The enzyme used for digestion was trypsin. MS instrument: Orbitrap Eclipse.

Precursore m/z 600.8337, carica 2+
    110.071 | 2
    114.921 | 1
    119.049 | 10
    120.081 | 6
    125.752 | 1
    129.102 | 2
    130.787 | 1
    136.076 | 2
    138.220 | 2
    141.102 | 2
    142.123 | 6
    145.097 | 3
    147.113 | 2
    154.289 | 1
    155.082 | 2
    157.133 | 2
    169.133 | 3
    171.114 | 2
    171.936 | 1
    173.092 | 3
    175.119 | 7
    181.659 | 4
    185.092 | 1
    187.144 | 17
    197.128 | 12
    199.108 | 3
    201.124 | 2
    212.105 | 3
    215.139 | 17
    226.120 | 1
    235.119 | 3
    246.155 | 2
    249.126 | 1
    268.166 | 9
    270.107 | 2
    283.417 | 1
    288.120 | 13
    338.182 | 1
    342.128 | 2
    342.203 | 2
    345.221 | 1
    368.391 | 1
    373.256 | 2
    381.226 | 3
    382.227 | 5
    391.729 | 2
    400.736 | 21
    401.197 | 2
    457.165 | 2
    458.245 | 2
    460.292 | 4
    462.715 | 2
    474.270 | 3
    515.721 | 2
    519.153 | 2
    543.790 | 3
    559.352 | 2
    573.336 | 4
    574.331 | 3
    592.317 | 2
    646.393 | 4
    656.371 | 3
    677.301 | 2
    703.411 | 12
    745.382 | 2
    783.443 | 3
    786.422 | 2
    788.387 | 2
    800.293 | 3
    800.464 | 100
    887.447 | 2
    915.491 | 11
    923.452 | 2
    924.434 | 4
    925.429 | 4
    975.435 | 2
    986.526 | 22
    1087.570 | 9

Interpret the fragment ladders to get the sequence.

Converting the precursor at m/z 600.8337 (2+) to neutral mass gives 1199.653 Da.

y series, read from the C-terminus, beginning at water plus a proton (19.018):
y1 175.119: +156.101 = R
y3 373.256: +198.137 = possibly V + V
y4 460.292: +87.036 = S
y5 559.352: +99.060 = V
y6 646.393: +87.041 = S
y7 703.411: +57.018 = G
y8 800.464: +97.053 = P
y9 915.491: +115.027 = D
y10 986.526: +71.035 = A
y11 1087.570: +101.044 = T
From the last y ion up to MH+: 113.09 = L/I

What the steps support is LTADPGSVS<198.137>R; they leave the rest open. L is written for L/I.

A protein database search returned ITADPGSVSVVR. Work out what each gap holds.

198.137: VV, 198.137 by calculation
Peptide mass: 1199.651 Da (calculated).

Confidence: 99%
Fragment annotation: 145.097: int(TA-CO) | 155.082: int(PG) | 173.092: int(TA) | 175.119: y1 | 187.144: a2 | 197.128: b2-H2O | 215.139: b2 | 268.166: b3-H2O | 270.107: int(DPG) | 288.120: int(TAD) | 373.256: y3 | 391.729: y8-H2O 2+ | 400.736: y8 2+ | 458.245: y9 2+ | 460.292: y4 | 559.352: y5 | 592.317: precursor-NH3 2+ | 646.393: y6 | 703.411: y7 | 783.443: y8-NH3 | 800.464: y8 | 915.491: y9 | 986.526: y10 | 1087.570: y11